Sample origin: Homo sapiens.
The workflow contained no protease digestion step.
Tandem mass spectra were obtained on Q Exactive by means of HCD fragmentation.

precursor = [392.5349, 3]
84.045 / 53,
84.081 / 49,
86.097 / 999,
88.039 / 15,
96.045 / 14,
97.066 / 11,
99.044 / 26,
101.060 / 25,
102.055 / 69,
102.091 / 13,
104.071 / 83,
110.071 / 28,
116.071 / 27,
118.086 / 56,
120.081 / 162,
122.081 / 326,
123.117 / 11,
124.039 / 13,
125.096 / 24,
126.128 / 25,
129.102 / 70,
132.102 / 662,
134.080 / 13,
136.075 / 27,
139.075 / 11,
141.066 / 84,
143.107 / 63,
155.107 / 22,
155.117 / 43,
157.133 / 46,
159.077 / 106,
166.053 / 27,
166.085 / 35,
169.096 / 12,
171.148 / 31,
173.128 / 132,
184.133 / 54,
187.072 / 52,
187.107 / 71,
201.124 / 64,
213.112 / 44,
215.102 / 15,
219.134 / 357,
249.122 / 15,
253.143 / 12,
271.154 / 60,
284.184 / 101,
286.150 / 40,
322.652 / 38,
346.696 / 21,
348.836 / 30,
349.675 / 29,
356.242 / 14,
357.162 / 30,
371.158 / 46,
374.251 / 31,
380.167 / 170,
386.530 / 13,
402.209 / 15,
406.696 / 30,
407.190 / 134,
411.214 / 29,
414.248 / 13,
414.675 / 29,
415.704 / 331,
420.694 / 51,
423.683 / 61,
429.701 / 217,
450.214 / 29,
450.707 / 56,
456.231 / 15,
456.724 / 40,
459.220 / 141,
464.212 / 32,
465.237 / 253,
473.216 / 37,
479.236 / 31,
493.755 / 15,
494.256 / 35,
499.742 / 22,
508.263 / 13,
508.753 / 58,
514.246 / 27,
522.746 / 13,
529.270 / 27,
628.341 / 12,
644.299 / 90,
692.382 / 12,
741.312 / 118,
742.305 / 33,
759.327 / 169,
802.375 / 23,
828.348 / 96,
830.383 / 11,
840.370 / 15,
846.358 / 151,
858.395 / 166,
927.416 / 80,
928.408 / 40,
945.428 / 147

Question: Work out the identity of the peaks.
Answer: immonium E-H2O = 84.045 | immonium K-NH3 = 84.081 | immonium L/I = 86.097 | immonium D = 88.039 | immonium E = 102.055 | y1+ = 132.102 | int(VS-H2O) = 169.096 | int(VS) = 187.107 | y2-H2O+ = 201.124 | int(DV) = 215.102 | y2+ = 219.134 | b2+ = 286.150 | b5++ = 322.652 | b6-H2O++ = 371.158 | b6++ = 380.167 | p-H2O+++ = 386.530 | b3+ = 414.248 | b7-H2O++ = 420.694 | b7++ = 429.701 | b8++ = 479.236 | b4+ = 529.270 | b5+ = 644.299 | b6-H2O+ = 741.312 | b6-NH3+ = 742.305 | b6+ = 759.327 | b7+ = 858.395

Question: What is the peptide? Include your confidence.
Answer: REKDDDVVSL
Chance of being right: 99%